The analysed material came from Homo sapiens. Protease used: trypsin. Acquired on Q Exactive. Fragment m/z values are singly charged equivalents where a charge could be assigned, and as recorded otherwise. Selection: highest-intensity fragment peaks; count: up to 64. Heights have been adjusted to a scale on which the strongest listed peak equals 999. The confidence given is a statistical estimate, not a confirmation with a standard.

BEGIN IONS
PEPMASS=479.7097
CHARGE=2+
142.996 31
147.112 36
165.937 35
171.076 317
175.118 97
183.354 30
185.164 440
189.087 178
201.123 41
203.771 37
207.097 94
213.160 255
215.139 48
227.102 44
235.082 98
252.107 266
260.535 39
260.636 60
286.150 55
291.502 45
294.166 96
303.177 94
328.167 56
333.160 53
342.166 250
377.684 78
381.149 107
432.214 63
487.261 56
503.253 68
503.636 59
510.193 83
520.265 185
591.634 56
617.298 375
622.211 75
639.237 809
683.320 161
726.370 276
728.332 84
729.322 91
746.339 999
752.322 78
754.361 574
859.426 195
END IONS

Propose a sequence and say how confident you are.
NHEEEIST [confident]

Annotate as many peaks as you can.
y2-18 189.087, y2 207.097, b2-17 235.082, b2 252.107, b3 381.149, b4 510.193, b5-17 622.211, b5 639.237, b6 752.322

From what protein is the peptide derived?
Keratin, type I cytoskeletal 19 (KRT19, P08727), residues 217 to 224.

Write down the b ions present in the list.
b2, b3, b4, b5 and b6.

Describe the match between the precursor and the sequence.
The expected m/z is 479.7093, making the error +0.9 ppm.

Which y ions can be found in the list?
y2.